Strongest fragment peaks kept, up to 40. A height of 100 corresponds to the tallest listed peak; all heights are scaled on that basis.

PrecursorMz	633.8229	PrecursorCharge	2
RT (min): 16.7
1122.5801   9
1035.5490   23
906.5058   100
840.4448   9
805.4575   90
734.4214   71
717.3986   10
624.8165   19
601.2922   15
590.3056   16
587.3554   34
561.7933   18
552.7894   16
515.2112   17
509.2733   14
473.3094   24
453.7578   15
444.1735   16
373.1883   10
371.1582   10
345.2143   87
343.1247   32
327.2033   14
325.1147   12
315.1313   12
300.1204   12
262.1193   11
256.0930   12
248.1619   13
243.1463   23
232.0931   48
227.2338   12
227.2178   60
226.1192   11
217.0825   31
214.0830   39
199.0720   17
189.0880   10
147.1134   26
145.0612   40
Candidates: {"SGSETAFNKPTK": "99%"}
Elemental formula: C54H87N15O20
Calculated monoisotopic mass: 1265.6252 Da
Mass error: +4.8 ppm
Matched intensity: 83%
Backbone bonds with an ion: 11 of 11
Protein match: Musculoskeletal embryonic nuclear protein 1 (mustn1a, E7F422)
Measured neutral mass: 1265.631 Da
Assignments: y1 at 147.1134, y2 at 248.1619, y3 at 345.2143, y4 at 473.3094, y5 at 587.3554, y6 at 734.4214, y7 at 805.4575, y8 at 906.5058, y8^2 at 453.7578, y9 at 1035.5490, y10 at 1122.5801, y10^2 at 561.7933, y11^2 at 590.3056, b2 at 145.0612, b3 at 232.0931, y3-H2O at 327.2033, y6-NH3 at 717.3986, y9-H2O^2 at 509.2733, y10-H2O^2 at 552.7894, b3-H2O at 214.0830, b4-H2O at 343.1247, b5-H2O at 444.1735, b6-H2O at 515.2112, prec-H2O^2 at 624.8165, internal SE-CO at 189.0880, internal SE-H2O at 199.0720, internal SE at 217.0825, internal NK at 243.1463, internal FN at 262.1193

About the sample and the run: The sample was taken from Danio rerio. Protease: trypsin. Dissociation method: HCD.